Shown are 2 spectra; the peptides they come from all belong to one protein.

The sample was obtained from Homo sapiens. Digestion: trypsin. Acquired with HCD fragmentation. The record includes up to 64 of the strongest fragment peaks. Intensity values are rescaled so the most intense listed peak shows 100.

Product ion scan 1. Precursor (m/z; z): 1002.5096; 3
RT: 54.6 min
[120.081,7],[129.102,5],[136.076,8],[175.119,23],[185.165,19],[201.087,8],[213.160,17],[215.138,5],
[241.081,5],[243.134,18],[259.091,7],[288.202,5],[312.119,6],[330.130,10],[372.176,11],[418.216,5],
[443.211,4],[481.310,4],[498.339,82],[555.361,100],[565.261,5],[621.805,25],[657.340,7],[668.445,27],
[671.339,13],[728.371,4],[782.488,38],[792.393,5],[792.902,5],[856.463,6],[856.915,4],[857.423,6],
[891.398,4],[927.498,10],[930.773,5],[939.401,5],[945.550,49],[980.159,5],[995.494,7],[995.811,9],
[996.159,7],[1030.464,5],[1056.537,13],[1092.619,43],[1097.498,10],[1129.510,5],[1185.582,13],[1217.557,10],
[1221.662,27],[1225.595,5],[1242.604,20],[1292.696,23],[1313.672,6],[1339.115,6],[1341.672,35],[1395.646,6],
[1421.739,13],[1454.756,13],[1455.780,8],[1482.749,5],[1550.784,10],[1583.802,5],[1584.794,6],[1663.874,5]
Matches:
1. (ac)-LVLDKDMAEEGVLEEAEFYNIGPLIR (0.90)
2. LVLDK(ac)DMAEEGVLEEAEFYNIGPLIR (0.10)
Fragment assignments (best match): 555.361 (y5); 498.339 (y4); 945.550 (y8); 1092.619 (y9); 782.488 (y7); 1221.662 (y10); 668.445 (y6); 175.119 (y1); 1292.696 (y11); 185.165 (internal VL-CO); 243.134 (internal LE); 213.160 (internal VL); 1421.739 (y12); 372.176 (internal LEE); 1550.784 (y13); 330.130 (internal AEE); 201.087 (internal AE); 136.076 (imm Y); 120.081 (imm F); 259.091 (internal EE); 312.119 (internal AEE-H2O); 857.423 (b15++); 1584.794 (b14); 288.202 (y2); 792.902 (b14++); 215.138 (internal LE-CO); 241.081 (internal EE-H2O); 1663.874 (y14); 481.310 (y4-NH3); 443.211 (internal LEEA); 728.371 (b13++)

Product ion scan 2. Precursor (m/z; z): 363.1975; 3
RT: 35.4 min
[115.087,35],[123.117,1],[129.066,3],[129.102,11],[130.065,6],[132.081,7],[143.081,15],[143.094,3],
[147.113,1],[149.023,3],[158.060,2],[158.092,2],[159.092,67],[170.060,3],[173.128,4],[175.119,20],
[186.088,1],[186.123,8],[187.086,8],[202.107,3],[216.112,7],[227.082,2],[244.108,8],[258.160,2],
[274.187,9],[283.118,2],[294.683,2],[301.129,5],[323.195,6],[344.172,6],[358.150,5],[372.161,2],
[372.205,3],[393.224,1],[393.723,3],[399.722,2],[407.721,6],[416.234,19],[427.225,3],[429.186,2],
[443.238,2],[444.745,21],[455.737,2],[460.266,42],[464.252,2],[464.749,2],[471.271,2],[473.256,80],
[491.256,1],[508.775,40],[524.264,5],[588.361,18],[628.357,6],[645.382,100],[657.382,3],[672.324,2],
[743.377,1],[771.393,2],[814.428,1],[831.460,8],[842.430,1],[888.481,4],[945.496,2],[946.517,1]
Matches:
1. AAGGWGKWVR (0.99)
Fragment assignments: 645.382 (y5); 473.256 (y8++); 159.092 (imm W); 460.266 (y3); 508.775 (y9++); 115.087 (a2); 444.745 (y7++); 175.119 (y1); 416.234 (y6++); 588.361 (y4); 143.081 (b2); 274.187 (y2); 186.123 (internal GK); 831.460 (y6); 244.108 (internal GW); 216.112 (internal GW-CO); 323.195 (y5++); 628.357 (y5-NH3); 407.721 (y6-NH3++); 358.150 (internal GGWG); 301.129 (internal GGW); 888.481 (y7); 372.205 (internal WGK); 129.066 (internal AG); 158.092 (y1-NH3); 443.238 (y3-NH3); 945.496 (y8); 294.683 (y4++); 471.271 (internal GKWV); 186.088 (internal AGG); 814.428 (y6-NH3)

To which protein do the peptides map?
BTB/POZ domain-containing protein KCTD17 (KCTD17, Q8N5Z5).

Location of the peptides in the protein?
AAGGWGKWVR (18-27), LVLDKDMAEEGVLEEAEFYNIGPLIR (90-115).

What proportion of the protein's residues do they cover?
Together they cover 36 out of 314 residues (11%).